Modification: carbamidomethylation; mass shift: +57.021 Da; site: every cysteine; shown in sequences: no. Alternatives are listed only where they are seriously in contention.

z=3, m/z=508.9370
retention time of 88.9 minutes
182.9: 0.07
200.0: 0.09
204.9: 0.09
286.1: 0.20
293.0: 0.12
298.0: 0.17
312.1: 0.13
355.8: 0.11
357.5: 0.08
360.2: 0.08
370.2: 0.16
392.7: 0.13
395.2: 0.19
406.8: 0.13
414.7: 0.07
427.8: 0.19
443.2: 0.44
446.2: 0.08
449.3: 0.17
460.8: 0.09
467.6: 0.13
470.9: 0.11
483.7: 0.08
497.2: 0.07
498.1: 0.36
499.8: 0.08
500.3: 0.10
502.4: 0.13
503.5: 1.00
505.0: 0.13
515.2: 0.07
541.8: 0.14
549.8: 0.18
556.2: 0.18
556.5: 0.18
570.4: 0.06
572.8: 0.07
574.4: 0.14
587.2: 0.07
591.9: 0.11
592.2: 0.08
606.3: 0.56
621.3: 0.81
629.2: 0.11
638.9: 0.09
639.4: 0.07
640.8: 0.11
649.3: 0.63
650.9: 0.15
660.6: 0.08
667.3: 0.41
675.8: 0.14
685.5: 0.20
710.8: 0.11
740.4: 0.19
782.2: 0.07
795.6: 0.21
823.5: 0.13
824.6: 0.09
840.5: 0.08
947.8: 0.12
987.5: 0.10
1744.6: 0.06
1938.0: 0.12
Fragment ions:
312.1	y2
443.2	y3
556.5	y4
685.5	y5
392.7	y6^2
449.3	y7^2
591.9	y9^2
395.2	y9^3
649.3	y10^2
840.5	b7
541.8	b9^2
675.8	b11^2
505.0	y8-H2O^2
823.5	b7-NH3
Best hit: NIDREIVEIMHR
Confidence in the match: 99%
Formula: C64H109N21O20S | Mass error: +0.9 ppm | Matched intensity: 26% | Bonds covered: 9 of 11 | Neutral mass: 1523.789 Da | Order not fixed by the main ion series: N1-I2, R4-E5

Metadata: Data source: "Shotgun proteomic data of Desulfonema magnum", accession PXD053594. Organism: Desulfonema magnum str. Montpellier. Sample conditions: material: cells; medium: butyrate; extract: whole-cell lysate, in-solution tryptic digest (shotgun). The proteins were cleaved with trypsin. The experiment used Bruker Daltonics amaZon series as its mass spectrometer. Fragments were measured at unit resolution, so match them within 0.5 m/z.